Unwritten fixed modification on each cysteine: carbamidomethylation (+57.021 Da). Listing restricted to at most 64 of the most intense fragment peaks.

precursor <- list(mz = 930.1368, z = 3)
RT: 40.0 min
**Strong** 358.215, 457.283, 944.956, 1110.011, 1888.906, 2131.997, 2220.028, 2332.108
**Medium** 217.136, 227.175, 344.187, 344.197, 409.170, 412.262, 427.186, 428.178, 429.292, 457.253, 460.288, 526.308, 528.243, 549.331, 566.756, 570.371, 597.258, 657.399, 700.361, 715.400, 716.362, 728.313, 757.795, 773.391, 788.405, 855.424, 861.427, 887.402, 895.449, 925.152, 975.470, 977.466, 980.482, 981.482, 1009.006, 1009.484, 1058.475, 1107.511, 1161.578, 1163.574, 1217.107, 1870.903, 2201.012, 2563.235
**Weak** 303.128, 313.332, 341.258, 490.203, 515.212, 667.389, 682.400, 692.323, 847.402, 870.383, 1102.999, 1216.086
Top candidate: ILMVISDGAPVDDSTLSVNSGHYLER
Confidence in the match: 0.90
Molecular formula: C120H194N32O42S | Calculated mass: 2787.3749 Da | Precursor mass error: +4.9 ppm | Protein match: Cobaltochelatase subunit CobT (CCNA_00708, A0A0H3C7M1) | Protein's organism: Caulobacter vibrioides | Measured neutral mass: 2787.389 Da
Explained peaks: 861.427 y7, 975.470 y8, 1161.578 y10, 1888.906 y17, 944.956 y17++, 980.482 y18++, 2131.997 y20, 1110.011 y21++, 2332.108 y22, 1216.086 y23++, 227.175 b2, 358.215 b3, 457.283 b4, 570.371 b5, 657.399 b6, 1870.903 y17-H2O, 2201.012 y21-H2O, 429.292 a4, 427.186 int PVDD

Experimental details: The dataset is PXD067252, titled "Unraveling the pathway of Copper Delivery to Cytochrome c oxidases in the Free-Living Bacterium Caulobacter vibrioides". Sample: Caulobacter vibrioides NA1000. Sample conditions: strain: NA1000; material: whole cells. The digest was prepared with trypsin. Source instrument: timsTOF Pro.